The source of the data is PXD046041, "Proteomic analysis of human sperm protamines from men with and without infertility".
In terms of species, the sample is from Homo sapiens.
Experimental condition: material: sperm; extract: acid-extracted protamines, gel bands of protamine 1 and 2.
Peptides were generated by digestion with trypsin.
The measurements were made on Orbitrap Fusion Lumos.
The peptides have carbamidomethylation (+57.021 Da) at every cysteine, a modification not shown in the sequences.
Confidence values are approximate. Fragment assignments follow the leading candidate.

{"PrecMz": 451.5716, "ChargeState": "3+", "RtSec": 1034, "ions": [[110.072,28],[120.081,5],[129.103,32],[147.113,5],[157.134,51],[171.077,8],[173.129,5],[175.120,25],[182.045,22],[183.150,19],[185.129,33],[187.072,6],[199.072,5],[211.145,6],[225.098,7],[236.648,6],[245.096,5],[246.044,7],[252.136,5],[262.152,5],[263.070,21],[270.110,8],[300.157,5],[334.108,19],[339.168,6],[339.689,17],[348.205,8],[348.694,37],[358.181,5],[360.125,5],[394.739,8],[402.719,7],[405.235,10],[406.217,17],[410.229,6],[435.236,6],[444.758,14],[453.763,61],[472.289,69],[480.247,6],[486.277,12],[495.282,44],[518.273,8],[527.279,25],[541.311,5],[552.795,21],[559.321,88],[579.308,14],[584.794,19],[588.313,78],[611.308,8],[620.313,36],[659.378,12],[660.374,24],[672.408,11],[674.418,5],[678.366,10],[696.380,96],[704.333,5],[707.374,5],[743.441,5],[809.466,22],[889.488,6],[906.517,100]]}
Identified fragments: 175.120 -> y1 | 262.152 -> y2 | 472.289 -> y4 | 236.648 -> y4^2+ | 559.321 -> y5 | 696.380 -> y6 | 348.694 -> y6^2+ | 809.466 -> y7 | 405.235 -> y7^2+ | 906.517 -> y8 | 453.763 -> y8^2+ | 527.279 -> y9^2+ | 584.794 -> y10^2+ | 620.313 -> y11^2+ | 185.129 -> b2 | 300.157 -> b3 | 541.311 -> y5-H2O | 678.366 -> y6-H2O | 339.689 -> y6-H2O^2+ | 889.488 -> y8-NH3 | 444.758 -> y8-H2O^2+ | 495.282 -> y9-CH4SO^2+ | 518.273 -> y9-H2O^2+ | 552.795 -> y10-CH4SO^2+ | 588.313 -> y11-CH4SO^2+ | 611.308 -> y11-H2O^2+ | 480.247 -> b5-CH4SO | 157.134 -> a2 | 183.150 -> PL-CO internal | 187.072 -> AD internal | 211.145 -> PL internal | 225.098 -> HS internal | 245.096 -> M[Oxidation]P internal | 263.070 -> DM[Oxidation] internal | 334.108 -> ADM[Oxidation] internal | 348.205 -> PLH internal | 358.181 -> M[Oxidation]PL internal | 360.125 -> DM[Oxidation]P internal | 435.236 -> PLHS internal | 110.072 -> imm. H
Interpretation: IADM[Oxidation]PLHSPLSR, confident
Chemical formula: C58H97N17O18S
Monoisotopic mass: 1351.6918 Da
Error: +0.8 ppm
Cleavages seen: 10 of 11
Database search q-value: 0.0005
Source protein: Sperm-associated microtubule inner protein 10 (SPMIP10, Q6ZNM6)
Observed mass: 1351.693 Da